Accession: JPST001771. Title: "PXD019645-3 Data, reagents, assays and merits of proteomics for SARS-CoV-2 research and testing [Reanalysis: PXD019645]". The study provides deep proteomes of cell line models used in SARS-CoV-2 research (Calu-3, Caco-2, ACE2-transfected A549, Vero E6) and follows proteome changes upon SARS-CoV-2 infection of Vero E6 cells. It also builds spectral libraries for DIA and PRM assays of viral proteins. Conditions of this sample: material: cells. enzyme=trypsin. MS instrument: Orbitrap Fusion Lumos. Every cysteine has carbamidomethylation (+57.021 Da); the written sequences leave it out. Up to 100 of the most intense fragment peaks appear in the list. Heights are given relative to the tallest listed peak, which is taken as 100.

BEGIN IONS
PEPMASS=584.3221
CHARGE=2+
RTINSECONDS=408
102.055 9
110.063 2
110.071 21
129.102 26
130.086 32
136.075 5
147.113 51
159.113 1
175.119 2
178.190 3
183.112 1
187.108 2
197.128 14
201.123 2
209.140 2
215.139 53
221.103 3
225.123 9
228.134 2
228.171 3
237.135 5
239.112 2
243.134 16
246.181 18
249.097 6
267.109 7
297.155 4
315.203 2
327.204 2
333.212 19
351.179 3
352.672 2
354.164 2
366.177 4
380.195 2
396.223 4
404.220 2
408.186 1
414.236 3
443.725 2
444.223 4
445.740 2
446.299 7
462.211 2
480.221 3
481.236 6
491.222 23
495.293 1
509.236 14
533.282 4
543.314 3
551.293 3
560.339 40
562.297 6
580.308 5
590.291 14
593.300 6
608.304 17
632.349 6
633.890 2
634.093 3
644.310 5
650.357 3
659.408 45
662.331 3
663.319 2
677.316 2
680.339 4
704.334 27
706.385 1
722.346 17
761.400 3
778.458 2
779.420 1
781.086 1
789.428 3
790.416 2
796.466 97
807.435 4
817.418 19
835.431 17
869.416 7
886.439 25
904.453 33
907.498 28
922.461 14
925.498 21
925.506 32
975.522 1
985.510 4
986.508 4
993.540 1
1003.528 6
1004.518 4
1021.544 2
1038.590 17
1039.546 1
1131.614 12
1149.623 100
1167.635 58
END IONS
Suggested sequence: ELEHVNLSVK (prob. 99%)
Formula: C51H86N14O17; Bond coverage: 9 of 9; Measured neutral mass: 1166.630 Da
Annotated peaks: 796.466 [y7] | 1167.635 [precursor] | 215.139 [a2] | 147.113 [y1] | 659.408 [y6] | 560.339 [y5] | 904.453 [b8-18] | 925.506 [y8] | 130.086 [y1-17] | 907.498 [y8-18] | 704.334 [b6-18] | 129.102 [y1-18] | 491.222 [b4-18] | 110.071 [immonium H] | 333.212 [y3] | 817.418 [b7-18] | 246.181 [y2] | 1038.590 [y9] | 835.431 [b7] | 608.304 [b5] | 722.346 [b6] | 243.134 [b2] | 922.461 [b8] | 509.236 [b4] | 590.291 [b5-18] | 225.123 [b2-18] | 102.055 [a1] | 446.299 [y4] | 267.109 [internal-EH] | 1003.528 [b9-18] | 249.097 [internal-EH-18] | 481.236 [a4] | 580.308 [a5] | 237.135 [internal-HV] | 366.177 [internal-EHV] | 807.435 [a7] | 480.221 [internal-EHVN] | 351.179 [internal-HVN] | 543.314 [y5-17] | 228.171 [y2-18] | 414.236 [internal-VNLS] | 209.140 [internal-HV-28] | 228.134 [internal-NL] | 354.164 [b3-18] | 380.195 [internal-LEH] | 778.458 [y7-18] | 352.672 [b6-18^2] | 239.112 [internal-EH-28] | 315.203 [y3-18] | 201.123 [internal-LS] | 187.108 [internal-SV] | 327.204 [internal-VNL] | 159.113 [internal-SV-28] | 183.112 [internal-LS-18]